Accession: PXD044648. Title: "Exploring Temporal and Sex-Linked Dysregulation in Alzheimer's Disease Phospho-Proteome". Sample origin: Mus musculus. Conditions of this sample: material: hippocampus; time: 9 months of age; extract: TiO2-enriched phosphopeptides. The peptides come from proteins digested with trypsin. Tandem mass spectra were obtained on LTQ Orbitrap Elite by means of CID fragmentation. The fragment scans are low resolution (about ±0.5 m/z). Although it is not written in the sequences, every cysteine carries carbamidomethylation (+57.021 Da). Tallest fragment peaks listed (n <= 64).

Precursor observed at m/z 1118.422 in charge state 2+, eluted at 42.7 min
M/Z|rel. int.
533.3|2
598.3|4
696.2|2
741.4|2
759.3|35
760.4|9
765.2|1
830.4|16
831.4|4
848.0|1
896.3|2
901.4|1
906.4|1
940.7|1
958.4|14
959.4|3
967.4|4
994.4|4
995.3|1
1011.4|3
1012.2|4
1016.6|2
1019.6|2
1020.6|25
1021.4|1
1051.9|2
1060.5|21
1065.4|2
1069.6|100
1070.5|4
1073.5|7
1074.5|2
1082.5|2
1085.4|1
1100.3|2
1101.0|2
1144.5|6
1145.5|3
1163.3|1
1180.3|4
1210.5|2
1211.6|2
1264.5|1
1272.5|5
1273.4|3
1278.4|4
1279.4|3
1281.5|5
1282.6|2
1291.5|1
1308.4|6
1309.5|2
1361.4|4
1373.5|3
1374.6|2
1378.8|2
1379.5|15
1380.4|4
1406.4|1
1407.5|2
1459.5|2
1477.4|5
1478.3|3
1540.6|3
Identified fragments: 759.3 = y7; 830.4 = y8 +A; 901.4 = y9 +A; 958.4 = y10 +G; 1073.5 = y11 +D; 1144.5 = y12 +A; 1272.5 = y14 +GA; 1373.5 = y15 +T; 1540.6 = y16 +S[Phospho]; 696.2 = b7; 1163.3 = b12; 1278.4 = b13 +D; 1406.4 = b15 +GA; 1477.4 = b16 +A; 741.4 = y7-H2O; 598.3 = b7-H3PO4; 765.2 = b8-H3PO4; 994.4 = b11-H3PO4; 1065.4 = b12-H3PO4; 1180.3 = b13-H3PO4; 1308.4 = b15-H3PO4; 1379.5 = b16-H3PO4; 1459.5 = b16-H2O; 1069.6 = prec-H3PO4(2+); 760.4 = y7 13C; 831.4 = y8 13C; 959.4 = y10 13C; 995.3 = b11-H3PO4 13C; 1074.5 = y11 13C; 1145.5 = y12 13C; 1273.4 = y14 13C; 1279.4 = b13 13C; 1309.5 = b15-H3PO4 13C; 1374.6 = y15 13C; 1380.4 = b16-H3PO4 13C; 1478.3 = b16 13C
Peptide: AGEAS[Phospho]AES[Phospho]TGAADGAAPEEGEAK - probable, 90%; else AGEAS[Phospho]AEST[Phospho]GAADGAAPEEGEAK - outside chance, 5%
Same sequence; the site is what is uncertain.
Molecular formula: C82H132N24O45P2 | Calculated mass: 2234.8254 Da | Share of listed intensity explained: 73% | Cleavages seen: 9 of 22 | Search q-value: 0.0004 | Protein match: Brain acid soluble protein 1 (Basp1, Q91XV3) | Protein positions: 124-146 | Species: Mus musculus | Precursor neutral mass: 2234.829 Da